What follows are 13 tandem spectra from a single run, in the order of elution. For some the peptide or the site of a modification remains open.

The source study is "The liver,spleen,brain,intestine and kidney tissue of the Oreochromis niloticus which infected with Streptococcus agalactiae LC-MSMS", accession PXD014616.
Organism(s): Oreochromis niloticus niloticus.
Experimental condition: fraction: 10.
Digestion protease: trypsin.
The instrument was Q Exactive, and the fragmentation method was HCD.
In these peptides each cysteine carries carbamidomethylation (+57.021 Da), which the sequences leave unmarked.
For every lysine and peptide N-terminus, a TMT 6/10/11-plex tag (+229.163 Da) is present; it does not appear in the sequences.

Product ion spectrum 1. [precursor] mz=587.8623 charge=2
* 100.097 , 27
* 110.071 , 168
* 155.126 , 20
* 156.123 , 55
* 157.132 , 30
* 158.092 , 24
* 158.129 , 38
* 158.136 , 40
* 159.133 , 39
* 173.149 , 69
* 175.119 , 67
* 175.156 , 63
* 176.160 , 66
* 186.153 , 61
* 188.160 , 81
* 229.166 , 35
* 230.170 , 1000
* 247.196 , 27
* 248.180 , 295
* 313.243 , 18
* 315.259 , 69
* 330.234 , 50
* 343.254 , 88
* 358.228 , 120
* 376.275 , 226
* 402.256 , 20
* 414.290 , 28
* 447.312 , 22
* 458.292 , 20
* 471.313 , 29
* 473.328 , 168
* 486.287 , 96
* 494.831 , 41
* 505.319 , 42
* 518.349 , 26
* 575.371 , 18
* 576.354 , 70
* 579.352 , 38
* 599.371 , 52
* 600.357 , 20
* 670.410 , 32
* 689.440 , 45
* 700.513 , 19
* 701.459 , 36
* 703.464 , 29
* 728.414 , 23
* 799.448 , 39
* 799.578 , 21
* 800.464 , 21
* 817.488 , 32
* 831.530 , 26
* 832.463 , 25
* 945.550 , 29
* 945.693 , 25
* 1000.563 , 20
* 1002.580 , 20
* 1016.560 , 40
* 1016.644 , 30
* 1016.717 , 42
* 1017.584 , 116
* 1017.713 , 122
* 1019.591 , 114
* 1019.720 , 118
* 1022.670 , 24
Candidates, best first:
* NAAIAEK (confidence 70%)
* IGAQEAK (confidence 5%)
Fragment annotation, taking the likeliest candidate:
whole tag	230.170
y1+	376.275
b3+	486.287
y3+	576.354
b4+	599.371
y4+	689.440
y2+	505.319
b6+	799.448
parent-NH3++	579.352
b5+	670.410
a3+	458.292

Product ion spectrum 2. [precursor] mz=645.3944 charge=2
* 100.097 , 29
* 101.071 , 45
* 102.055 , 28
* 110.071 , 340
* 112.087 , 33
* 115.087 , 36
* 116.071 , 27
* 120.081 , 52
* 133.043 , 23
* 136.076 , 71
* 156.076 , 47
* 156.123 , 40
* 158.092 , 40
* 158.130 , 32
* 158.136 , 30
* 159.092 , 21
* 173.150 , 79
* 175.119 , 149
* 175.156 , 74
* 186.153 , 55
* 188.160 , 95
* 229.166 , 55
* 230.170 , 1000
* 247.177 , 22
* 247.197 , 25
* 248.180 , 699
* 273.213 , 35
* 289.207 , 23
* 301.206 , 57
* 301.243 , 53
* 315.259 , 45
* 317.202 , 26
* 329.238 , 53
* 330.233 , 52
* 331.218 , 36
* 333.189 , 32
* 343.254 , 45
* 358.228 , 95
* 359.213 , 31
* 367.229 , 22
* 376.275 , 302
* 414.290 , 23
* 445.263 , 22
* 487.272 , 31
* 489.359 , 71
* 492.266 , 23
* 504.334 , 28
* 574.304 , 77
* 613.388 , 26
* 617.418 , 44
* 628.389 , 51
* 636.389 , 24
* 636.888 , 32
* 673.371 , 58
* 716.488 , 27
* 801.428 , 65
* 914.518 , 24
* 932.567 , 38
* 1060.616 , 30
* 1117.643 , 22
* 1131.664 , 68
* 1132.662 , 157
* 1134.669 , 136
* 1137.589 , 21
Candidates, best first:
* TASPSQLK (confidence 20%)
* EQVSQLK (confidence 10%)
Fragment annotation, taking the likeliest candidate:
whole tag	230.170
y1+	376.275
y2+	489.359
b6+	801.428
b5+	673.371
imm Q	101.071
y3+	617.418
b1+	331.218
parent-H2O++ 13C	636.888
parent-H2O++	636.389
b7+	914.518

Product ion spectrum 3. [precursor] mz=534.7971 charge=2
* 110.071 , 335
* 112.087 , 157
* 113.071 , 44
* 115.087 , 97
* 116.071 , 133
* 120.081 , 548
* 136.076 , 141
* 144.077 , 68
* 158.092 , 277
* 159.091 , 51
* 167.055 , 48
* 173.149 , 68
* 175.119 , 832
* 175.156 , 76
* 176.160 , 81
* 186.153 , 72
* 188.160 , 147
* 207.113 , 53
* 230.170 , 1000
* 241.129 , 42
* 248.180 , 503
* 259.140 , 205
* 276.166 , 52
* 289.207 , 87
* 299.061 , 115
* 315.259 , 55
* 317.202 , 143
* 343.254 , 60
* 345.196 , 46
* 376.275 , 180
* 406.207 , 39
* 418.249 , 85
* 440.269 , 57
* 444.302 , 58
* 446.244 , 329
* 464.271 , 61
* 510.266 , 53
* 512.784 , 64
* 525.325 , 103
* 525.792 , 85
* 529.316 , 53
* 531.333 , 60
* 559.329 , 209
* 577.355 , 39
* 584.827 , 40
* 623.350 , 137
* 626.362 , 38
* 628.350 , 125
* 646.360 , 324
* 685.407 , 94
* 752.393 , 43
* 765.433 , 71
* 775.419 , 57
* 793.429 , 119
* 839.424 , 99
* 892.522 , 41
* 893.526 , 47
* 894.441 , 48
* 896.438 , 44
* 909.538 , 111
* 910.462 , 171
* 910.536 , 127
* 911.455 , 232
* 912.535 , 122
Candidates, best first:
* SEISFTR (confidence 85%)
Elemental formula: C44[13C]4H78N11[15N]O15 | Theoretical neutral mass: 1067.5814 Da | Share of listed intensity explained: 55% | Order taken from the database: none
Fragment annotation:
whole tag	230.170
y1+	175.119
imm F	120.081
b2+	446.244
b4+	646.360
y1-NH3+	158.092
b3+	559.329
y2-NH3+	259.140
imm R-NH3	112.087
b1+	317.202
y5+	623.350
b4-H2O+	628.350
b5+	793.429
a1+	289.207
parent-H2O++	525.792
a2+	418.249
a5+	765.433
a3+	531.333
b5-H2O+	775.419
y4+	510.266
y2+	276.166
y6+	752.393
y3-NH3+	406.207

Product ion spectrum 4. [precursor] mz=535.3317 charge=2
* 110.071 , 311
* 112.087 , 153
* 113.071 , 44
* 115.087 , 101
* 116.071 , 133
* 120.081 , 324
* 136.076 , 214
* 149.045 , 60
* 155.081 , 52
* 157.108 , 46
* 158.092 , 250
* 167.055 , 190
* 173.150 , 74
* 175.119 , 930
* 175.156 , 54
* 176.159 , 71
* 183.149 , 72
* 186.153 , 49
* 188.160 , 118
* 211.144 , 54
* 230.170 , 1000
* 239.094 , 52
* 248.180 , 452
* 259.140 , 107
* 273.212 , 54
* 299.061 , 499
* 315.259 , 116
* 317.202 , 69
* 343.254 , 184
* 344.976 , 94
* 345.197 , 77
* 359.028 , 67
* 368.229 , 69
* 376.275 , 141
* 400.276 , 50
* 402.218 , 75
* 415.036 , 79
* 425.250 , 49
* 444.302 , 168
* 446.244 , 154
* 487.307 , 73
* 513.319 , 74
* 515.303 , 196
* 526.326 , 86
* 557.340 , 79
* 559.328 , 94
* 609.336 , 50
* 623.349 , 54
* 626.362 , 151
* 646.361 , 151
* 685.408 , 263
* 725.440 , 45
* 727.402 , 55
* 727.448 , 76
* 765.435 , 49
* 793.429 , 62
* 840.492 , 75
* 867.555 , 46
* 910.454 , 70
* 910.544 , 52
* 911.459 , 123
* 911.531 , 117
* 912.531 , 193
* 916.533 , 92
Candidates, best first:
* LTPSGPLR (confidence 45%)
Fragment annotation:
whole tag	230.170
y1+	175.119
b5+	685.408
y1-NH3+	158.092
b1+	343.254
b2+	444.302
imm R-NH3	112.087
y6+	626.362
a1+	315.259
parent-H2O++	526.326
y3-NH3+	368.229
y7+	727.402
y6-NH3+	609.336
y4-NH3+	425.250
y1-H2O+	157.108

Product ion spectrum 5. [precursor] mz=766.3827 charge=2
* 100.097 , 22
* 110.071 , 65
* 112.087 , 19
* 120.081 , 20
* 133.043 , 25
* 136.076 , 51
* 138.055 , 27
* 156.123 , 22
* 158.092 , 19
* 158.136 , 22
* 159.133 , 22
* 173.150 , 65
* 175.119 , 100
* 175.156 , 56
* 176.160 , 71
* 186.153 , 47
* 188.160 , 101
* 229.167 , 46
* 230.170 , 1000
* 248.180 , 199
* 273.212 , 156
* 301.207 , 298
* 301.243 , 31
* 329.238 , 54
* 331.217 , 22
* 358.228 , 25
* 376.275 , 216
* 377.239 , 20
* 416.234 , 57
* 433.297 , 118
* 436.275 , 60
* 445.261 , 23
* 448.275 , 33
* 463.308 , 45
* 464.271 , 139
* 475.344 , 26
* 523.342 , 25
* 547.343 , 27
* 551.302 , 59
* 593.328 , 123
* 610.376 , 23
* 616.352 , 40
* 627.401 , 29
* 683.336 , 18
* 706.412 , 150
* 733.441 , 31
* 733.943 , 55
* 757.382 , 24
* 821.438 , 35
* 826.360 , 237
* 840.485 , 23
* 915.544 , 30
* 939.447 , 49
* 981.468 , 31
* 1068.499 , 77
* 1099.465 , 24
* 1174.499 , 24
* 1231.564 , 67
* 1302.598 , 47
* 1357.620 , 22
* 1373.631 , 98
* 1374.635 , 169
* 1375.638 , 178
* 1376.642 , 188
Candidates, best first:
* AYSCDLCGK (confidence 50%)
* AYSCDICGK (confidence 50%)
Fragment annotation, taking the likeliest candidate:
whole tag	230.170
b1+	301.207
b5+	826.360
y1+	376.275
a1+	273.212
y4+	706.412
b2+	464.271
y3+	593.328
y2+	433.297
y7+	1068.499
y8+	1231.564
a2+	436.275
b3+	551.302
imm Y	136.076
b6+	939.447
y5+	821.438
y6+	981.468
imm C(cam)	133.043
parent-H2O++	757.382
b7+	1099.465

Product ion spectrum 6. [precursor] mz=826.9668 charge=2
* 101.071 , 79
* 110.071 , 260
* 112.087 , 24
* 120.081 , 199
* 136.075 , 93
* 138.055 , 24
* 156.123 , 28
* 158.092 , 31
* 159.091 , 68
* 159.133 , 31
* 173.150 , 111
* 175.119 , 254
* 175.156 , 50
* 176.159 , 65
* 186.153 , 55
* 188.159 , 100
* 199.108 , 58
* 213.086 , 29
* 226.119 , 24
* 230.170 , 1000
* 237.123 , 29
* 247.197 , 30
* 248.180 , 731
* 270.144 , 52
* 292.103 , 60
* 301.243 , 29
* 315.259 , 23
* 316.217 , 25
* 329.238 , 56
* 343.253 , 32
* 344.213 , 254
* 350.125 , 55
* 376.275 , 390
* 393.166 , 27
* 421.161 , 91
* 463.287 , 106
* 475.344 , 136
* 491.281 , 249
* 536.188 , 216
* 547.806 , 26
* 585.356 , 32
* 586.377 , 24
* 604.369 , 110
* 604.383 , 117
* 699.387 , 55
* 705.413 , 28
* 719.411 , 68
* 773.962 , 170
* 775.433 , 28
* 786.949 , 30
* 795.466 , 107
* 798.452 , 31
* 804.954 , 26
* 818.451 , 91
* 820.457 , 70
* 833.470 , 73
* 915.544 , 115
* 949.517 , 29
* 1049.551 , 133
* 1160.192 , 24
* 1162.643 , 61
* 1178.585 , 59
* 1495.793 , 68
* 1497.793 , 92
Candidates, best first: unidentified

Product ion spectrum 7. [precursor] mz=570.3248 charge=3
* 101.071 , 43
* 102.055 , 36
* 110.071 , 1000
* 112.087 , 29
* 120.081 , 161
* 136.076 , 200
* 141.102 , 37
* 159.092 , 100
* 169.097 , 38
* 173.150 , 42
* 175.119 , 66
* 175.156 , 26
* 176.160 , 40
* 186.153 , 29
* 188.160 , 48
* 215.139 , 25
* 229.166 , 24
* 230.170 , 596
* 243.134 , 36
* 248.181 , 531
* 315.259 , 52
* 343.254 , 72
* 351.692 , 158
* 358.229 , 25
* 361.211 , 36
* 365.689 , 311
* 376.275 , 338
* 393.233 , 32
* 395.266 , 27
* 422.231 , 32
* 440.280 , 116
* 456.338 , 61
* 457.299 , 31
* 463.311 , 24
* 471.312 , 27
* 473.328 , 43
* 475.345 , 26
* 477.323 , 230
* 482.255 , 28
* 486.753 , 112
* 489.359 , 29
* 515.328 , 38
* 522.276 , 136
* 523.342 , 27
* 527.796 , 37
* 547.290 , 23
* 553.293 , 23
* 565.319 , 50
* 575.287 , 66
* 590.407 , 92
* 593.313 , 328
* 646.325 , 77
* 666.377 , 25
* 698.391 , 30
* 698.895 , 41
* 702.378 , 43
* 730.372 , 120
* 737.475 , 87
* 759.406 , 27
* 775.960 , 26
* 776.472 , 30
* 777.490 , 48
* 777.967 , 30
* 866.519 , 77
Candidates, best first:
* YEAHIEFITK (confidence 99%)
Elemental formula: C75[13C]8H127N15[15N]2O21 | Theoretical neutral mass: 1707.9602 Da | Share of listed intensity explained: 63% | Order taken from the database: none
Fragment annotation:
imm H	110.071
whole tag	230.170
y1+	376.275
b3+	593.313
b4++	365.689
y2+	477.323
imm Y	136.076
imm F	120.081
b2+	522.276
b4+	730.372
b6++	486.753
y3+	590.407
y4+	737.475
y5+	866.519
a3+	565.319
a4+	702.378
int(IE)	243.134
imm E	102.055
b5++	422.231
b1+	393.233
int(IT)	215.139

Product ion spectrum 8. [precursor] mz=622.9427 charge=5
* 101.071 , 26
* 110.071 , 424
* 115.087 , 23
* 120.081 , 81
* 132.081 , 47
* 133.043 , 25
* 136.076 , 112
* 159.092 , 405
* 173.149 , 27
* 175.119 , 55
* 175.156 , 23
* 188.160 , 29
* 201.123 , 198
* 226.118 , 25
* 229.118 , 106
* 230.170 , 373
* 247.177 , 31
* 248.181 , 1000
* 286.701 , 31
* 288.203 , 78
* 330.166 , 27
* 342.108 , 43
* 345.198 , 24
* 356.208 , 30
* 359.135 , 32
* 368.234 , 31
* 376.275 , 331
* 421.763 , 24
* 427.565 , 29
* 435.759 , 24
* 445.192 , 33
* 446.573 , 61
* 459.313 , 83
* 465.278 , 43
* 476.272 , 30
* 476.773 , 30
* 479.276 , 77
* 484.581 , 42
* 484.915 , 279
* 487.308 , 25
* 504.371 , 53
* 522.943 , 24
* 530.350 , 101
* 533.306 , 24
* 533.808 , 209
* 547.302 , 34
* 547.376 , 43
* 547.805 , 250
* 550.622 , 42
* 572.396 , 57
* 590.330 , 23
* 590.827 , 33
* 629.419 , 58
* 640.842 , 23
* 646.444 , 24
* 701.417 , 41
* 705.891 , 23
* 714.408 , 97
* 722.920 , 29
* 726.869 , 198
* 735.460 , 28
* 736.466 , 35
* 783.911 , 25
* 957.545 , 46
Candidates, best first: no confident match

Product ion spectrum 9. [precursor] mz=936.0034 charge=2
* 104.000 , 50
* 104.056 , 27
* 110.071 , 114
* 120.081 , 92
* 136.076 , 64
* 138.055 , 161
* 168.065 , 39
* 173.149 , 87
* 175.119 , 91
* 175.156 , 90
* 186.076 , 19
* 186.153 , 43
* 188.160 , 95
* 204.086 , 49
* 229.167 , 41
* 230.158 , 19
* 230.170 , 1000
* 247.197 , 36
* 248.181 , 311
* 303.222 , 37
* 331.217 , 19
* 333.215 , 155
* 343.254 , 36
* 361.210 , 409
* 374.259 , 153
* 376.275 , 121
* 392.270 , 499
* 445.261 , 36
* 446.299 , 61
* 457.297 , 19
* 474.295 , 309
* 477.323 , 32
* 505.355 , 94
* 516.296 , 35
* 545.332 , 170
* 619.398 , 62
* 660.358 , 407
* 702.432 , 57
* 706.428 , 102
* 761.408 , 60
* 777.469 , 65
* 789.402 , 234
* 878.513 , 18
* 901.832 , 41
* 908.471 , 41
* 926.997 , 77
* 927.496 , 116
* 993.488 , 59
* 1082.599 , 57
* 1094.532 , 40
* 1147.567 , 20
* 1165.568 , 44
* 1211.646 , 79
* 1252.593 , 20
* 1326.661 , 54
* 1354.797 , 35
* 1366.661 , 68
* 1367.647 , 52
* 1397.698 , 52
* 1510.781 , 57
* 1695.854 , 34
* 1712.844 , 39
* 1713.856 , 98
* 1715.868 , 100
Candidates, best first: no reliable match

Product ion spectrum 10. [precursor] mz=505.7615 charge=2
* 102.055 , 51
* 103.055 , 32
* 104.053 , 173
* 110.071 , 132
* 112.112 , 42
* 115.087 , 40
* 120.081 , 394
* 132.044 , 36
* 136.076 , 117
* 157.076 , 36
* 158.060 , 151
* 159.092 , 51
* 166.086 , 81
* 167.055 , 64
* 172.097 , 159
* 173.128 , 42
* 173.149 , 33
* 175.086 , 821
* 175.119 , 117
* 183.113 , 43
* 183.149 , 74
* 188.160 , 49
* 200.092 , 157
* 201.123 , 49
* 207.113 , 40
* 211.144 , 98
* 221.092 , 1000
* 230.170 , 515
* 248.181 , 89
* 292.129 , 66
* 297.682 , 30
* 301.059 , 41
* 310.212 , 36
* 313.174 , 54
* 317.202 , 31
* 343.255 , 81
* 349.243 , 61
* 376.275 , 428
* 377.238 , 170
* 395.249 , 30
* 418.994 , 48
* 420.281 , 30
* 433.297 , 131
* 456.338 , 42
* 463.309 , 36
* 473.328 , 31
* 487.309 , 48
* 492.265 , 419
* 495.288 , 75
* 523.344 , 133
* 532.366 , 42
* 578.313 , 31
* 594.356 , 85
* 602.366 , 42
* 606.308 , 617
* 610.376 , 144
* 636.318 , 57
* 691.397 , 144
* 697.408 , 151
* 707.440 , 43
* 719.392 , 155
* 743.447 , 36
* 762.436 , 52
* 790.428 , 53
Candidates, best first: no reliable match

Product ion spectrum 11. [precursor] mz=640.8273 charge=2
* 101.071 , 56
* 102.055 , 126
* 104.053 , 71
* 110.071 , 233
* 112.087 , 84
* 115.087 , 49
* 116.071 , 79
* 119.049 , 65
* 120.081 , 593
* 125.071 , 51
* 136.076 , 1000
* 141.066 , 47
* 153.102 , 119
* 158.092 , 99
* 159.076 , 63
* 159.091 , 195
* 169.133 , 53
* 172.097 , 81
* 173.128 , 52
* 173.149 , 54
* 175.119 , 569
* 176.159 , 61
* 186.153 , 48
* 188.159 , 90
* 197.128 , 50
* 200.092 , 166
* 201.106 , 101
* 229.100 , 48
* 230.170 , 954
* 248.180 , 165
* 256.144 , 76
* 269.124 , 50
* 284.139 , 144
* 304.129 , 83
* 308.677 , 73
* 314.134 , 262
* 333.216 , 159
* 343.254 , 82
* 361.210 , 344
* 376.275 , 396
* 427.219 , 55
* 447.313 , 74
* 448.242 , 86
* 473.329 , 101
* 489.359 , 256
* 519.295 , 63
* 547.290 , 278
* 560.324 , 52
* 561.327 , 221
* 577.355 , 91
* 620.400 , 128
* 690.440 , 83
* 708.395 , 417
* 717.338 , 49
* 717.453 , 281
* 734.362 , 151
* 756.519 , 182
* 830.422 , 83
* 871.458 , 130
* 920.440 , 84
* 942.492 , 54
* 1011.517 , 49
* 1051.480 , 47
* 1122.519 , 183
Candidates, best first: unassigned

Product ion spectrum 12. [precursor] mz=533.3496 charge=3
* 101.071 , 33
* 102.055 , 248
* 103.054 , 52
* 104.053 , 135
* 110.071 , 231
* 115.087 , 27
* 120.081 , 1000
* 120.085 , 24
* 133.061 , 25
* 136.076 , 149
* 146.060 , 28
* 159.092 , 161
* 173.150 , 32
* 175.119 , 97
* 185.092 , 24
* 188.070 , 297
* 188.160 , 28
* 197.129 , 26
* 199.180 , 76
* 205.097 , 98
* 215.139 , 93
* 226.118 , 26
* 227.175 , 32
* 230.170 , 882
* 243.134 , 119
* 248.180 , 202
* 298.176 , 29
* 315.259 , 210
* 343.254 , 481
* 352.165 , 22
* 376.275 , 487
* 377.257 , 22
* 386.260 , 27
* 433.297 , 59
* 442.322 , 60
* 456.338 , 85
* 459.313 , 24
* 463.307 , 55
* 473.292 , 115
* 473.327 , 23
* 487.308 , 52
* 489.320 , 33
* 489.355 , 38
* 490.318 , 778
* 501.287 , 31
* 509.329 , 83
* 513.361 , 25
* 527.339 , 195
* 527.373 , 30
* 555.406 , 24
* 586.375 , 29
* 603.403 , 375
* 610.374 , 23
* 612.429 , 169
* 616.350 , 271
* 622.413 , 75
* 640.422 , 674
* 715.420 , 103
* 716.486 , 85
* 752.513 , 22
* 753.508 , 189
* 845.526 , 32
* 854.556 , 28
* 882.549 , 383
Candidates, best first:
* IPSIIEILNK (confidence 99%)
Elemental formula: C69[13C]8H134N14[15N]2O19 | Theoretical neutral mass: 1597.0220 Da | Share of listed intensity explained: 61% | Order taken from the database: P2-S3
Fragment annotation:
whole tag	230.170
y2+	490.318
b4+	640.422
y1+	376.275
b1+	343.254
b6+	882.549
y3+	603.403
imm E	102.055
a1+	315.259
b3+	527.339
b5+	753.508
a4+	612.429
int(IE)	243.134
y2-NH3+	473.292
int(IE-CO)	215.139
y4+	716.486
b3-H2O+	509.329
int(II-CO)	199.180
b4-H2O+	622.413
int(II)	227.175
y5+	845.526
y3-NH3+	586.375
int(PSI)	298.176
a6+	854.556
int(PS)	185.092

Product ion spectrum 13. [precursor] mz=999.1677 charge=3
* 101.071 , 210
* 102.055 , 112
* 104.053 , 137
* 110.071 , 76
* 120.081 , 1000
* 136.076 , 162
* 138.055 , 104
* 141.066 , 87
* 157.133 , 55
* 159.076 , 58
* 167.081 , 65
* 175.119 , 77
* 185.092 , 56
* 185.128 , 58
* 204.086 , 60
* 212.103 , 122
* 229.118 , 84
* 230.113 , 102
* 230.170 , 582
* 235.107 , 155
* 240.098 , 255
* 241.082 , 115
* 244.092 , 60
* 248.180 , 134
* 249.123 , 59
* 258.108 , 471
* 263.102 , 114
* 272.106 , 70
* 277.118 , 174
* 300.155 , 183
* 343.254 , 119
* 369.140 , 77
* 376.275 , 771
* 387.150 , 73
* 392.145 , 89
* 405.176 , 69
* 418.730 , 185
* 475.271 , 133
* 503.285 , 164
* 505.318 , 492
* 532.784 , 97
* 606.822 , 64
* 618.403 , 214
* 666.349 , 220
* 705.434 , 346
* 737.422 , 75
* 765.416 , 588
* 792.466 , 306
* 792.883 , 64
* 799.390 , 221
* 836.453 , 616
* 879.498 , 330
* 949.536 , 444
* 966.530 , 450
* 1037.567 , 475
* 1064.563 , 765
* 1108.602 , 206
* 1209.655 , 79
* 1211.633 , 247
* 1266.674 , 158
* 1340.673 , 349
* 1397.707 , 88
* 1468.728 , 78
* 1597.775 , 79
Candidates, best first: unknown